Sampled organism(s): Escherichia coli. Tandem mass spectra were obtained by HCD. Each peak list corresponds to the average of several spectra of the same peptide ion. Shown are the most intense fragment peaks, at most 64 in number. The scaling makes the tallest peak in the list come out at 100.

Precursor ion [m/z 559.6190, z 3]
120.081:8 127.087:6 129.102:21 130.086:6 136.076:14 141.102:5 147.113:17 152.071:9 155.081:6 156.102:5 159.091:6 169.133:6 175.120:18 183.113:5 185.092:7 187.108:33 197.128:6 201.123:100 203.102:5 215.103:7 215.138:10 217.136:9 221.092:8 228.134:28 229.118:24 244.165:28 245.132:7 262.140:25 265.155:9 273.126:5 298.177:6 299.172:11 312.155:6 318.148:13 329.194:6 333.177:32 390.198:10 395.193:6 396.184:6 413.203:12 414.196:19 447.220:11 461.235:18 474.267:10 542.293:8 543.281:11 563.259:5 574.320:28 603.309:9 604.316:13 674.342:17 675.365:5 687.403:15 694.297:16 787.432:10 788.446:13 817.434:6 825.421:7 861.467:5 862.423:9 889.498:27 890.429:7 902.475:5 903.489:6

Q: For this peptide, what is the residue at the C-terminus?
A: Arginine, i.e. R.

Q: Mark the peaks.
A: 136.076 (immonium Y), 175.120 (y1), 273.126 (b4-18^2), 396.184 (b6^2), 474.267 (y4), 563.259 (b4), 603.309 (y5), 674.342 (y6), 694.297 (b5), 787.432 (y7), 862.423 (a7), 890.429 (b7)

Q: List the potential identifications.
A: ERYNMPVIAEAVER - high, 99%